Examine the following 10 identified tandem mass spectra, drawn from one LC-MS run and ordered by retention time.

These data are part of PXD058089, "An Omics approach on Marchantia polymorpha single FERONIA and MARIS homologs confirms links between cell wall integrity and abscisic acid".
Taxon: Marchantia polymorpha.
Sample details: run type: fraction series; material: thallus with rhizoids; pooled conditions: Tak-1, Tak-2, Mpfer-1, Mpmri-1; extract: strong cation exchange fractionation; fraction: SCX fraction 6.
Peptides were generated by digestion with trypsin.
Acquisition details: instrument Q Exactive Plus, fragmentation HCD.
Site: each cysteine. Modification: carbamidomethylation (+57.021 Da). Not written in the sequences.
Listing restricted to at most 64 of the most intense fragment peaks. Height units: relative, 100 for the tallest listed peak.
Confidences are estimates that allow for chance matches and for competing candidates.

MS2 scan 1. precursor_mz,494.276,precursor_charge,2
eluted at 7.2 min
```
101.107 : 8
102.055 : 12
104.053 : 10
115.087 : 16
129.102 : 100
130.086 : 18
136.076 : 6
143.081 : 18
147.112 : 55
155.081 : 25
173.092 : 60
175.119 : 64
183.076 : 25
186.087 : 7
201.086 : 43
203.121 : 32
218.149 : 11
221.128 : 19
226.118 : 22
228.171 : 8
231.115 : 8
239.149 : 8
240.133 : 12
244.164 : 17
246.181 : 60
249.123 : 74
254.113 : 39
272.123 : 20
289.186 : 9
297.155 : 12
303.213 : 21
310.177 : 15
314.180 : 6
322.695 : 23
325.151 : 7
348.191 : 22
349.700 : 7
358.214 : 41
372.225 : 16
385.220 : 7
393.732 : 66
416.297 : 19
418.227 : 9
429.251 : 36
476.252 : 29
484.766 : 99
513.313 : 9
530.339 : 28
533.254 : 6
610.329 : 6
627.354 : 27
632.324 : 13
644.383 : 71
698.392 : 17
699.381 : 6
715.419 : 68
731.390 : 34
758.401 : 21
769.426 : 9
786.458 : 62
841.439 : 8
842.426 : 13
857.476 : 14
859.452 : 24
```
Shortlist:
1. KQVVDEAAK (strong)
Ion assignments:
101.107  a1
102.055  immonium E
129.102  y1-18
130.086  y1-17
147.112  y1
218.149  y2
239.149  b2-18
240.133  b2-17
289.186  y3
418.227  y4
533.254  y5
632.324  y6
731.390  y7
841.439  b8
842.426  y8-17
859.452  y8
Likely also present: EAAANNLKR, 2+, precursor 493.77. Ions: y1 175.119, b2 201.086, b3 272.123, y2 303.213, y3 416.297, y4 530.339, y5 644.383, y6 715.419, y7 786.458

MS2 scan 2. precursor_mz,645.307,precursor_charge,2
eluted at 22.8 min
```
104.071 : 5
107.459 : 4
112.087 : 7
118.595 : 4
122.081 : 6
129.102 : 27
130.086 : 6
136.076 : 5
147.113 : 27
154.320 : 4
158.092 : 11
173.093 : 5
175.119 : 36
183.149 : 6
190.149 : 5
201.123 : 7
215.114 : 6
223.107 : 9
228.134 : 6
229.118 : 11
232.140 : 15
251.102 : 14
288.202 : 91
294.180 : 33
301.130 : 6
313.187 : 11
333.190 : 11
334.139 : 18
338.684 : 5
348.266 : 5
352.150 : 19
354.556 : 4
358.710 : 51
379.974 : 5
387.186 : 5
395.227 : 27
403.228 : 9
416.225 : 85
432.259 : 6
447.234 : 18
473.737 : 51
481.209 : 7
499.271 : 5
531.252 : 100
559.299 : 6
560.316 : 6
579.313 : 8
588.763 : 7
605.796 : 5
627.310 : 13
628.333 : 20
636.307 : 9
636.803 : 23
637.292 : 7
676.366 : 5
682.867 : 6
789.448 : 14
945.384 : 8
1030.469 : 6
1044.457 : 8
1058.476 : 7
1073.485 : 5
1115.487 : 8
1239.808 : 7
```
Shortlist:
1. LDDDDRQSIGR (very strong)
Ion assignments:
112.087  immonium R-17
158.092  y1-17
175.119  y1
201.123  a2
215.114  y2-17
229.118  b2
232.140  y2
358.710  y6(2+)
416.225  y7(2+)
432.259  y4
473.737  y8(2+)
531.252  y9(2+)
560.316  y5
588.763  y10(2+)
636.307  prec-18(2+)
636.803  prec-17(2+)
945.384  b8
1044.457  y9-17
1058.476  b9
1115.487  b10

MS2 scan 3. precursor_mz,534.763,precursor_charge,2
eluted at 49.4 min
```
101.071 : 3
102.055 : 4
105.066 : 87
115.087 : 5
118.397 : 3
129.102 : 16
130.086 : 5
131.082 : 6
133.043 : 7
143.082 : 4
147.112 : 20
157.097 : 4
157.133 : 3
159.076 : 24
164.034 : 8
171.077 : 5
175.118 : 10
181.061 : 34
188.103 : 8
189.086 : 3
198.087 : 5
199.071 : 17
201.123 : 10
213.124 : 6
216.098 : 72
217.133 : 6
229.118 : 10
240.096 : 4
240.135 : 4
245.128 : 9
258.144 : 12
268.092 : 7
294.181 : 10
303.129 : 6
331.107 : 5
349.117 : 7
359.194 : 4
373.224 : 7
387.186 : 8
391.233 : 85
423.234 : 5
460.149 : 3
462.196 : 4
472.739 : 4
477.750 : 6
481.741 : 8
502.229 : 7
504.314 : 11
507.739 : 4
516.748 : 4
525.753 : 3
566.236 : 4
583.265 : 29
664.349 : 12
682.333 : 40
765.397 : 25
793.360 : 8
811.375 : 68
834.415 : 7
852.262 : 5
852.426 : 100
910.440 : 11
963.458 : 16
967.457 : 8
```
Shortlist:
1. TGVEVCTFR (very strong)
Ion assignments:
102.055  immonium E
131.082  a2
133.043  immonium C(cam)
159.076  b2
175.118  y1
240.135  b3-18
258.144  b3
359.194  a4
387.186  b4
423.234  y3
525.753  prec-18(2+)
566.236  y4-17
583.265  y4
682.333  y5
793.360  y6-18
811.375  y6
910.440  y7
967.457  y8
Likely also present: SQSTCLPFK, 2+, precursor 534.26. Ions: y1 147.112, b2 216.098, y2 294.181, b3 303.129, y3 391.233, y4 504.314, y5 664.349, y6 765.397, y7 852.426

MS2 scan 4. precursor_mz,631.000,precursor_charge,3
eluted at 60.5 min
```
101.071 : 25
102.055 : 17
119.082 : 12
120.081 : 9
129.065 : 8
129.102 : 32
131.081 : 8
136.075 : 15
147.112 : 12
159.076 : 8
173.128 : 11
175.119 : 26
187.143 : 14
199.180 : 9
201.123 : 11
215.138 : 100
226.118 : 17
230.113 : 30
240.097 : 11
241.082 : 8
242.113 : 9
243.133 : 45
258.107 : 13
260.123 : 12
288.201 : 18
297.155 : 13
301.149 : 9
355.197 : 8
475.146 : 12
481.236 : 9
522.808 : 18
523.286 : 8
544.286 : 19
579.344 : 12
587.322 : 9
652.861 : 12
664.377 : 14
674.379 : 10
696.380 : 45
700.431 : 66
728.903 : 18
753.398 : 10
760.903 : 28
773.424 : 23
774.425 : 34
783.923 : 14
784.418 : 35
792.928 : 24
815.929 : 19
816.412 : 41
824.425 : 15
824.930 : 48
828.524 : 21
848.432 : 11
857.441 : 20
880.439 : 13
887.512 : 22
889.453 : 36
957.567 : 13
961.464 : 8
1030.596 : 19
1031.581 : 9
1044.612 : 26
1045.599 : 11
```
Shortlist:
1. IEQESM[Oxidation]LSEKPTTLLR (very strong)
Ion assignments:
101.071  immonium Q
102.055  immonium E
173.128  int LS-28
175.119  y1
201.123  int LS
215.138  a2
230.113  int EQ-28
240.097  int EQ-18
243.133  b2
258.107  int EQ
288.201  y2
355.197  int EKP
522.808  y9(2+)
579.344  y10(2+)
652.861  y11(2+)
664.377  y12-64(2+)
696.380  y12(2+)
700.431  y6
728.903  y13-64(2+)
760.903  y13(2+)
792.928  y14-64(2+)
815.929  y14-18(2+)
816.412  y14-17(2+)
824.930  y14(2+)
828.524  y7
880.439  y15-18(2+)
889.453  y15(2+)
957.567  y8
1044.612  y9

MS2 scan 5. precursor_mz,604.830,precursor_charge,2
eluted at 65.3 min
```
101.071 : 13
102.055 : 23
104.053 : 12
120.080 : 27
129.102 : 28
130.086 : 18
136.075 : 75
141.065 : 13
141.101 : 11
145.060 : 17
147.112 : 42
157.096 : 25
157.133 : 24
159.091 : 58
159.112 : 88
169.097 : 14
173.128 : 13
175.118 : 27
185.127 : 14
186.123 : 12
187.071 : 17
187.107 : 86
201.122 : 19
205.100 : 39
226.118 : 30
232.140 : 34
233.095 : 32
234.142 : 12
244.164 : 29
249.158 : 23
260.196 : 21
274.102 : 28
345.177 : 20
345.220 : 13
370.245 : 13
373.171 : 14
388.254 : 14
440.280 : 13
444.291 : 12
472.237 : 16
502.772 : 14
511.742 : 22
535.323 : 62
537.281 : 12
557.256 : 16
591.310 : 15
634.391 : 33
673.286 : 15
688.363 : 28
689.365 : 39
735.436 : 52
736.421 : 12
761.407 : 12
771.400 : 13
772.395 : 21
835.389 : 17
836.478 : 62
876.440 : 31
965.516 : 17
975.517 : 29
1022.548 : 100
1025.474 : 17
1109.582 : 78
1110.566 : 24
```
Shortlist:
1. VSGETTVFQLK (very strong)
Ion assignments:
101.071  immonium Q
102.055  immonium E
120.080  immonium F
129.102  y1-18
130.086  y1-17
145.060  int SG
147.112  y1
159.112  a2
169.097  b2-18
173.128  int TV-28
187.071  int GE
187.107  b2
201.122  int TV
226.118  b3-18
260.196  y2
274.102  int SGE
345.177  a4
370.245  y3-18
373.171  b4
388.254  y3
502.772  y9-18(2+)
535.323  y4
557.256  b6-18
634.391  y5
735.436  y6
836.478  y7
1022.548  y9
1109.582  y10

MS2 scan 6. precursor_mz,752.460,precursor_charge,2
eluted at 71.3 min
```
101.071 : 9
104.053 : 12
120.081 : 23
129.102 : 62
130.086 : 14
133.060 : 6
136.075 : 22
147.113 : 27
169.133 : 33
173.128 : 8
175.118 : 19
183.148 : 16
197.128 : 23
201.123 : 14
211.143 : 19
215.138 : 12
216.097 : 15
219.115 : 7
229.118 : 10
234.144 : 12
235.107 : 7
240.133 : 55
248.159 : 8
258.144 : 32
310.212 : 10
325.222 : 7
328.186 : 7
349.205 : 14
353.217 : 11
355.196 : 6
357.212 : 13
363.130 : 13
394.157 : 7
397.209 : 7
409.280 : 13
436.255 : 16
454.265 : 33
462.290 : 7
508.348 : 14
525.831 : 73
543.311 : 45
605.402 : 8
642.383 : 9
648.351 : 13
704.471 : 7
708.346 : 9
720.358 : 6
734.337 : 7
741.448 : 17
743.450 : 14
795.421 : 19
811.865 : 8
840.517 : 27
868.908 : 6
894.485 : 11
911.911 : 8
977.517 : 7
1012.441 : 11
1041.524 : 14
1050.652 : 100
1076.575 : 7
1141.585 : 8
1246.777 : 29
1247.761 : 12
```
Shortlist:
1. EKPVPIVVVPAVEK (very strong)
Ion assignments:
129.102  y1-18
130.086  y1-17
147.113  y1
169.133  int PV-28
183.148  int PI-28
197.128  int PV
201.123  int VE-28
211.143  int PI
229.118  int VE
240.133  b2-18
258.144  b2
310.212  int VPI
325.222  int KPV
355.196  b3
357.212  y3-18
397.209  int PAVE
409.280  int VPIV
436.255  b4-18
454.265  b4
508.348  int PIVVV
525.831  y10(2+)
543.311  y5
605.402  int PVPIVV
642.383  y6
741.448  y7
743.450  prec-18(2+)
840.517  y8
1050.652  y10
1246.777  y12
Likely also present: TNM[Oxidation]VM[Oxidation]VFGEITTK, 2+, precursor 751.86. Ions: b2 216.097, y2 248.159, y3 349.205, b3 363.130, y4 462.290, y6 648.351, y7 795.421, y8 894.485, y9 1041.524

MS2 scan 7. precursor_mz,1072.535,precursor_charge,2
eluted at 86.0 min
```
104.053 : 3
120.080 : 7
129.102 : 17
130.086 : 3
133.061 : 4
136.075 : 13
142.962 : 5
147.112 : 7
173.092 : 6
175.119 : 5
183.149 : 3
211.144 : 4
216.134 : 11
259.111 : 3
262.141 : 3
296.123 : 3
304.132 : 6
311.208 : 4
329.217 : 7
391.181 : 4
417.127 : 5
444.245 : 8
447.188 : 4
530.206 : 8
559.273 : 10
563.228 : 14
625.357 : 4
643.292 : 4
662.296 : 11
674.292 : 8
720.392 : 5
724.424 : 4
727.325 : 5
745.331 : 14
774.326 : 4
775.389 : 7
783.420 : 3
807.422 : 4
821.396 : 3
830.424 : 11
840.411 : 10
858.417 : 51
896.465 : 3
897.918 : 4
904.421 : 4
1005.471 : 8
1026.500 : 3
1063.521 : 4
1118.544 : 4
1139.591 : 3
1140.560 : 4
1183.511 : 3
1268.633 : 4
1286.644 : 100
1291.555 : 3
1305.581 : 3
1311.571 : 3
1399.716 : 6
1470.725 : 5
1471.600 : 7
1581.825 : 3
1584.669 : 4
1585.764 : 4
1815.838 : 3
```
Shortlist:
1. SKLDDDAIPALTEIVGDEDK (very strong)
Ion assignments:
129.102  y1-18
130.086  y1-17
147.112  y1
183.149  int IP-28
211.144  int IP
216.134  b2
262.141  y2
311.208  b3-18
329.217  b3
391.181  y3
417.127  int DDDA
444.245  b4
559.273  b5
563.228  y5
625.357  int PALTEI
662.296  y6
674.292  b6
727.325  b7-18
745.331  b7
775.389  y7
830.424  a8
840.411  b8-18
858.417  b8
904.421  y8
1005.471  y9
1026.500  b10
1063.521  prec-18(2+)
1118.544  y10
1139.591  b11
1268.633  y12-18
1286.644  y12
1399.716  y13
1581.825  b15
1815.838  y17

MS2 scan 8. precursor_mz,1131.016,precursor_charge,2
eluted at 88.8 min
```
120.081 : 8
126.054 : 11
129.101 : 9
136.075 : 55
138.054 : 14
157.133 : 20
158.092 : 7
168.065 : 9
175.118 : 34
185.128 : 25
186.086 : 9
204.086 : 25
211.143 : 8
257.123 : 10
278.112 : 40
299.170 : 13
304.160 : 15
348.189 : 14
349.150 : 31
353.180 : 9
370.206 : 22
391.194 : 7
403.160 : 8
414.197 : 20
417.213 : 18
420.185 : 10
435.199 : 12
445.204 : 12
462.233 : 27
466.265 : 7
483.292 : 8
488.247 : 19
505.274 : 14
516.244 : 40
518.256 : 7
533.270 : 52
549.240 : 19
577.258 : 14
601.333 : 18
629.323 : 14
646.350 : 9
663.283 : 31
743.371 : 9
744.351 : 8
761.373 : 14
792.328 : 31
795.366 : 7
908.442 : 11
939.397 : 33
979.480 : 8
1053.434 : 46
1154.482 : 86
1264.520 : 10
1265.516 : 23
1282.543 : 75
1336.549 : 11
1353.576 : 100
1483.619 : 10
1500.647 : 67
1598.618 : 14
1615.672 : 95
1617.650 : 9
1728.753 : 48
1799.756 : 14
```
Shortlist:
1. ALYNALDFAQTNFENNMER (very strong)
Ion assignments:
120.081  immonium F
136.075  immonium Y
157.133  a2
158.092  y1-17
175.118  y1
185.128  b2
186.086  int NA
278.112  int YN
299.170  int NAL
304.160  y2
348.189  b3
349.150  int YNA
391.194  int LYN
414.197  int NALD
435.199  y3
445.204  b4-17
462.233  b4
505.274  a5
516.244  b5-17
533.270  b5
549.240  y4
629.323  b6-17
646.350  b6
663.283  y5
743.371  b7-18
744.351  b7-17
761.373  b7
792.328  y6
908.442  b8
939.397  y7
979.480  b9
1053.434  y8
1154.482  y9
1264.520  y10-18
1265.516  y10-17
1282.543  y10
1336.549  y11-17
1353.576  y11
1483.619  y12-17
1500.647  y12
1615.672  y13
1728.753  y14

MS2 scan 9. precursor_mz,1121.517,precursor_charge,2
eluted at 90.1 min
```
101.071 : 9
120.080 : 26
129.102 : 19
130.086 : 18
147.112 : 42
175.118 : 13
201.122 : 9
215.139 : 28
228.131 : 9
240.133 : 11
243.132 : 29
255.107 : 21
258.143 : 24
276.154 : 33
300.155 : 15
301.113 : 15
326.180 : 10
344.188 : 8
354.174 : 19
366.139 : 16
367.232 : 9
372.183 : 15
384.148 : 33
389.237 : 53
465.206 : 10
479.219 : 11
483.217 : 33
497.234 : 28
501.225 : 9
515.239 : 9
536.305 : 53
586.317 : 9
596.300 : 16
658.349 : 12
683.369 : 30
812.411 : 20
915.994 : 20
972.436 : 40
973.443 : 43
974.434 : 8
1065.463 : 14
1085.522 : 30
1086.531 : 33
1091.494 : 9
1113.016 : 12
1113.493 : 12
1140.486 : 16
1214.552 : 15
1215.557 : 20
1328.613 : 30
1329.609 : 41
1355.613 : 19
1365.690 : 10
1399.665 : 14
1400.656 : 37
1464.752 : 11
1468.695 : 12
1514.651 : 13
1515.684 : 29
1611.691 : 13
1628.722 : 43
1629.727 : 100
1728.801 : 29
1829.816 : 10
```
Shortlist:
1. IEGGGTVNDANELCEFFLEK (very strong)
Ion assignments:
120.080  immonium F
129.102  y1-18
130.086  y1-17
147.112  y1
201.122  int TV
215.139  a2
243.132  b2
258.143  y2-18
276.154  y2
300.155  b3
301.113  int NDA
372.183  int GTVN
389.237  y3
497.234  b6-18
515.239  b6
536.305  y4
596.300  b7-18
683.369  y5
812.411  y6
972.436  y7
973.443  y7 13C
1085.522  y8
1086.531  y8 13C
1113.016  prec-17(2+)
1140.486  b12-17
1214.552  y9
1215.557  y9 13C
1328.613  y10
1329.609  y10 13C
1399.665  y11
1514.651  y12
1611.691  y13-17
1628.722  y13

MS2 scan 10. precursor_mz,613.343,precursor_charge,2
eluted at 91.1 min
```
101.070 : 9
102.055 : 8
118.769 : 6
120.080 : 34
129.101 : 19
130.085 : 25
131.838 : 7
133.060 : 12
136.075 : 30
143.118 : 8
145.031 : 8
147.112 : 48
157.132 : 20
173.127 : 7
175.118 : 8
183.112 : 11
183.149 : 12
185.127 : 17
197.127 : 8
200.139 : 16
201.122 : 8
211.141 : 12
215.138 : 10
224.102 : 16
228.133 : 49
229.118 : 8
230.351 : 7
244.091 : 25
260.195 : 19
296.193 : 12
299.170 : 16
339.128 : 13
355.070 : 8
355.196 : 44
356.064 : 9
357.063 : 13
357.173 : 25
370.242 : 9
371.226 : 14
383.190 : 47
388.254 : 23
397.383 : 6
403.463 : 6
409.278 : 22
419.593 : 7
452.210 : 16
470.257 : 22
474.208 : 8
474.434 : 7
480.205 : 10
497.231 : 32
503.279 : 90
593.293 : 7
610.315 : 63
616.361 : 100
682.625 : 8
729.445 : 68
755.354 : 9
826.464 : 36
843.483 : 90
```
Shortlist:
1. [Gln->pyro-Glu]-QSALNLIDQIK (very strong)
Ion assignments:
101.070  immonium Q
129.101  y1-18
130.085  y1-17
147.112  y1
157.132  int AL-28
185.127  int AL
200.139  int LN-28
201.122  int ID-28
228.133  int LN
229.118  int ID
244.091  int DQ
260.195  y2
299.170  int ALN
355.196  a4
357.173  int IDQ
370.242  y3-18
371.226  y3-17
383.190  b4
388.254  y3
470.257  int LIDQ
480.205  b5-17
497.231  b5
503.279  y4
593.293  b6-17
610.315  b6
616.361  y5
729.445  y6
826.464  y7-17
843.483  y7